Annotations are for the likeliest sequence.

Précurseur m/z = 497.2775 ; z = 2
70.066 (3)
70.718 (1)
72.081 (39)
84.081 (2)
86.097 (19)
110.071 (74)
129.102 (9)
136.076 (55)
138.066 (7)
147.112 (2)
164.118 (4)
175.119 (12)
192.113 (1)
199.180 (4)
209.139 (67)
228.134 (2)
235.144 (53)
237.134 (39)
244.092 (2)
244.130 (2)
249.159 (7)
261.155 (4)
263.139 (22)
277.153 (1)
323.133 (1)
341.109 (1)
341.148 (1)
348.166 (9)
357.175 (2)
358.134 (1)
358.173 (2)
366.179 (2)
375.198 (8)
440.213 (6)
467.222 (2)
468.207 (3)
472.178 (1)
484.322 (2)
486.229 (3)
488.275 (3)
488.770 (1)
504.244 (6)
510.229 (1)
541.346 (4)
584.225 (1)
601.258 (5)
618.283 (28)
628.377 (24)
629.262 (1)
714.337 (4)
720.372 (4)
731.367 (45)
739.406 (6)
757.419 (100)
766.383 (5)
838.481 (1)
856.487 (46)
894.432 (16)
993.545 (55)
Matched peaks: y1 (175.119) | y4 (484.322) | y5 (541.346) | y6 (628.377) | y7 (757.419) | y8 (856.487) | b2 (237.134) | b3 (366.179) | b5 (510.229) | b7 (720.372) | y7-H2O (739.406) | y8-H2O (838.481) | b3-H2O (348.166) | a2 (209.139) | p-H2O++ (488.275) | p (993.545) | imm(P) (70.066) | imm(V) (72.081) | imm(L/I) (86.097) | imm(H) (110.071)
Match: HVESGPLVR (0.99)
Theoretical neutral mass: 992.5403 Da
Mass error: +0.1 ppm
Share of listed intensity explained: 61%
Bonds covered: 7 of 8
Organism: Flavobacterium johnsoniae
Precursor neutral mass: 992.540 Da

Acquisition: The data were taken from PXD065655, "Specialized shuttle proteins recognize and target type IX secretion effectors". Species of origin: Flavobacterium johnsoniae. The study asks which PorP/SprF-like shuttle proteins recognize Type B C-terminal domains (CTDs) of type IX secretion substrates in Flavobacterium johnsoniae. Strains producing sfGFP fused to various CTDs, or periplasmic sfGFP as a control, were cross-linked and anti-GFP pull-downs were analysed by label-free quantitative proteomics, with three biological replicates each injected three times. The sample: strain: CJ1827 (streptomycin-resistant derivative of ATCC 17061); material: cell lysate; medium: Casitone Yeast Extract (CYE); extract: anti-GFP co-immunoprecipitation after DSSO cross-linking. Digestion of the proteins employed trypsin. Acquisition was done on Q Exactive Plus. Multiply charged fragments may be listed at their singly charged m/z, since the data were charge-deconvoluted.